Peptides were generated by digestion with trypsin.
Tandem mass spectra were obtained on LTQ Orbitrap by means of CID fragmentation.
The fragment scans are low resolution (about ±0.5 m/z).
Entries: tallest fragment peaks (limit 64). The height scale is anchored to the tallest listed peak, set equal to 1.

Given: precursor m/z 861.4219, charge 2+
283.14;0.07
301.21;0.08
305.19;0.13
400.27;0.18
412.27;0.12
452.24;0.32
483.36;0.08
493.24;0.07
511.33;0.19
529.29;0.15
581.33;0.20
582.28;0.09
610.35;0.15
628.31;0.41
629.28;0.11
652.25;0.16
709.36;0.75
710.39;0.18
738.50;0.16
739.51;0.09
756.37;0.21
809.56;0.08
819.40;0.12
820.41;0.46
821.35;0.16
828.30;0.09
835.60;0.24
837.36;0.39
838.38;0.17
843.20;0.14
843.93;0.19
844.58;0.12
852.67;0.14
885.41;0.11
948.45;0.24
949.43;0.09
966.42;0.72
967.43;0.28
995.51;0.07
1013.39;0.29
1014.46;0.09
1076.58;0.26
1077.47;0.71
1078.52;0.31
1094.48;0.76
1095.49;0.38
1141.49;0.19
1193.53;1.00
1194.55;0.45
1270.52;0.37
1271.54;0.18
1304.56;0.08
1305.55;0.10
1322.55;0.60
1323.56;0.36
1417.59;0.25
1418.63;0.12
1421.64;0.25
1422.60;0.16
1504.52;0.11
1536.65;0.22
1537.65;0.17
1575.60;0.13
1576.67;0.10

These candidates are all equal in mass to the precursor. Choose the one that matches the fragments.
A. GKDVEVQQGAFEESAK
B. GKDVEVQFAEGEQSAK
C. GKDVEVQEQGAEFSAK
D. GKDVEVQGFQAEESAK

Which one? C, GKDVEVQEQGAEFSAK.

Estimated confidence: almost certain, 99%
Labelled peaks: 283.14 is b3-H2O+ | 301.21 is b3+ | 305.19 is y3+ | 400.27 is b4+ | 452.24 is y4+ | 511.33 is b5-H2O+ | 529.29 is b5+ | 581.33 is y5+ | 582.28 is y5+ 13C | 610.35 is b6-H2O+ | 628.31 is b6+ | 629.28 is b6+ 13C | 652.25 is y6+ | 709.36 is y7+ | 710.39 is y7+ 13C | 756.37 is b7+ | 819.40 is y8-H2O+ | 837.36 is y8+ | 838.38 is y8+ 13C | 852.67 is precursor-H2O++ | 885.41 is b8+ | 948.45 is y9-H2O+ | 949.43 is y9-H2O+ 13C | 966.42 is y9+ | 967.43 is y9+ 13C | 995.51 is b9-H2O+ | 1013.39 is b9+ | 1014.46 is b9+ 13C | 1077.47 is y10-NH3+ | 1078.52 is y10-NH3+ 13C | 1094.48 is y10+ | 1095.49 is y10+ 13C | 1141.49 is b11+ | 1193.53 is y11+ | 1194.55 is y11+ 13C | 1270.52 is b12+ | 1271.54 is b12+ 13C | 1304.56 is y12-H2O+ | 1305.55 is y12-NH3+ | 1322.55 is y12+ | 1323.56 is y12+ 13C | 1417.59 is b13+ | 1418.63 is b13+ 13C | 1421.64 is y13+ | 1422.60 is y13+ 13C | 1504.52 is b14+ | 1536.65 is y14+ | 1537.65 is y14+ 13C | 1575.60 is b15+ | 1576.67 is b15+ 13C